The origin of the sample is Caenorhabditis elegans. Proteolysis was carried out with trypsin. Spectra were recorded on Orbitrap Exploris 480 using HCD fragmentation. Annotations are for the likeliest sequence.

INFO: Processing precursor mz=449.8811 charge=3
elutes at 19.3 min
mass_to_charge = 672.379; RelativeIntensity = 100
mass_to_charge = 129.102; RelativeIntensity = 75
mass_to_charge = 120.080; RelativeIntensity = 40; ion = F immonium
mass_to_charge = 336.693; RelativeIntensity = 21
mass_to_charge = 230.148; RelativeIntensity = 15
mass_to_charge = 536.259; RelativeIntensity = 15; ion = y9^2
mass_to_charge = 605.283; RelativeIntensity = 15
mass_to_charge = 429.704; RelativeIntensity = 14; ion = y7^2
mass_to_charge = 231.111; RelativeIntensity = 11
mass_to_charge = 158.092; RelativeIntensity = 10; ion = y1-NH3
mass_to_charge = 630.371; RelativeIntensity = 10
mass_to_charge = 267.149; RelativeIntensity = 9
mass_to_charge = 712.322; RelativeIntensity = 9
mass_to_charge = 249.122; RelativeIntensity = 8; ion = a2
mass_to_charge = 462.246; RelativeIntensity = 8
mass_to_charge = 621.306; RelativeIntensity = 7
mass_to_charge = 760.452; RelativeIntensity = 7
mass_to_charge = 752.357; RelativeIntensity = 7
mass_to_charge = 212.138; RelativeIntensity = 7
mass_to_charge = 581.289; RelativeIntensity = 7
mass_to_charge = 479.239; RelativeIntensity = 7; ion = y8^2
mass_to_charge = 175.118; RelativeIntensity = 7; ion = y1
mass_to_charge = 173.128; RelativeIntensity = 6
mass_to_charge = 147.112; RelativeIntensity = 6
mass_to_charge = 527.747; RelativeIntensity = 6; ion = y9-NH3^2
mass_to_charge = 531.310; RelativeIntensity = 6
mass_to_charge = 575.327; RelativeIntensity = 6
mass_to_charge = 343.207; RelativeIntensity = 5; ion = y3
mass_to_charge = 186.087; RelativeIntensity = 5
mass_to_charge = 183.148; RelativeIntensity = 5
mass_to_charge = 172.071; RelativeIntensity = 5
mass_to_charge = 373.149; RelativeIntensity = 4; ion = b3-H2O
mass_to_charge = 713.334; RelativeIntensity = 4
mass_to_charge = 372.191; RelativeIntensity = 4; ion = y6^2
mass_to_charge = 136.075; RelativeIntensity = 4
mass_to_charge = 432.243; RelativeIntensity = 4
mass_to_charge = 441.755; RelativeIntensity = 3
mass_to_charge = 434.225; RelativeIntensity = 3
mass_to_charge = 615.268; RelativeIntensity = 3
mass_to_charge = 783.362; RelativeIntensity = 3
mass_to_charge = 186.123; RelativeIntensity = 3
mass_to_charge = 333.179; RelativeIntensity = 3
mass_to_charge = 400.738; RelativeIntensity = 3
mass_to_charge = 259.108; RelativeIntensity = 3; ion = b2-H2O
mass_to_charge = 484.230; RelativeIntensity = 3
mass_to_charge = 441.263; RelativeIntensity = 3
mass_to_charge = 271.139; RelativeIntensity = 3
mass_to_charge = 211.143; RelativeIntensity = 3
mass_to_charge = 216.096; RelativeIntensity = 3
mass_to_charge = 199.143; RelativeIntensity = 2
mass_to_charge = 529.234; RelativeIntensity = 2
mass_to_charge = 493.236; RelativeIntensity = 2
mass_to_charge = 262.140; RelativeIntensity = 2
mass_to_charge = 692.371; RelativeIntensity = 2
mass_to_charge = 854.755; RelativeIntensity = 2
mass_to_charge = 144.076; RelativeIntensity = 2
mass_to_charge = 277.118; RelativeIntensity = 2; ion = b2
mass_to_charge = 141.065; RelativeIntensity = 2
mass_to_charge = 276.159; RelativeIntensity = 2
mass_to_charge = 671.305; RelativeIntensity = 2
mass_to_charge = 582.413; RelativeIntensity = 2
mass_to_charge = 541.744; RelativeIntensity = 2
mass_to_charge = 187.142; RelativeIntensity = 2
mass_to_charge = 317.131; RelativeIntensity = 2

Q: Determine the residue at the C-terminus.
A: R, arginine.

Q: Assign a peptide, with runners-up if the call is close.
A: EFNVDREDAPR (99%)